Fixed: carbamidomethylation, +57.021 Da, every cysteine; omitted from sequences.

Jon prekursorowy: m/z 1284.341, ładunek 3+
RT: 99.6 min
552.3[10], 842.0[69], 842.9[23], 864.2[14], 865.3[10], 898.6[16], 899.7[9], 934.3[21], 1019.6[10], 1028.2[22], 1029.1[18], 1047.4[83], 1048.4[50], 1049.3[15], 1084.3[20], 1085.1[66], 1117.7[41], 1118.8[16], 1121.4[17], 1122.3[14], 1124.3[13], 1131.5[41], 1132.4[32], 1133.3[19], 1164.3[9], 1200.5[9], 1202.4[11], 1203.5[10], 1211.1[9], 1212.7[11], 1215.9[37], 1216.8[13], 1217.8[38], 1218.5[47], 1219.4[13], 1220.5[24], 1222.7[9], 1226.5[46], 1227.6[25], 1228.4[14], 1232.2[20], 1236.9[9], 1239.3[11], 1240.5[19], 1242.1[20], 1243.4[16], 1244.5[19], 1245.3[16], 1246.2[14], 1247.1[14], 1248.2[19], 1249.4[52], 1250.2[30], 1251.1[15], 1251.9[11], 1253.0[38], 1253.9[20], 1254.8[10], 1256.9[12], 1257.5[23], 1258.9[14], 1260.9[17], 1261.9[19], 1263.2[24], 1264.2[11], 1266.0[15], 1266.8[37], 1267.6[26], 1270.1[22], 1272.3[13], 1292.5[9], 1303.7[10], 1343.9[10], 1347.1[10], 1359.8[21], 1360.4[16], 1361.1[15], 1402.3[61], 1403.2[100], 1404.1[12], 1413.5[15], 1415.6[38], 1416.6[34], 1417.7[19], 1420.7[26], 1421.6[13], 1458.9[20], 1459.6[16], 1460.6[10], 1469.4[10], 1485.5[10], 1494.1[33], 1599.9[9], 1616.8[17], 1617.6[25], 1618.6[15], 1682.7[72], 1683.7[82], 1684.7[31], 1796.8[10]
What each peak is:
y16++	842.0
y7	864.2
y7 M+1	865.3
y17++	898.6
y19++ or b18-H2O++	1019.6
b19++	1085.1
y21++	1117.7
y10	1131.5
y10 M+1	1132.4
y23++	1215.9
b22++	1218.5
y11	1244.5
y11 M+1	1245.3
b23++	1247.1
b11	1292.5
y26++	1402.3
y13	1415.6
y13 M+1	1416.6
y27++	1458.9
b28++	1494.1
b14	1617.6
b14 M+1	1618.6
y16	1682.7
y16 M+1	1683.7
b16-NH3 or b33++	1796.8
Top hit: FGIR[+0.9840]DDMVLPFEPVPVLEIPGIGNLPAVTVCDELK
Confidence: 60%
Runners-up: FGIRDDMVLPFEPVPVLEIPGIGNLPAVTVCDELK via the M+1 peak, probability 25%; other, probability 15%

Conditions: Protein digestion was performed with trypsin. The method of fragmentation was CID. Low-resolution MS/MS; allow 0.5 m/z on fragment masses.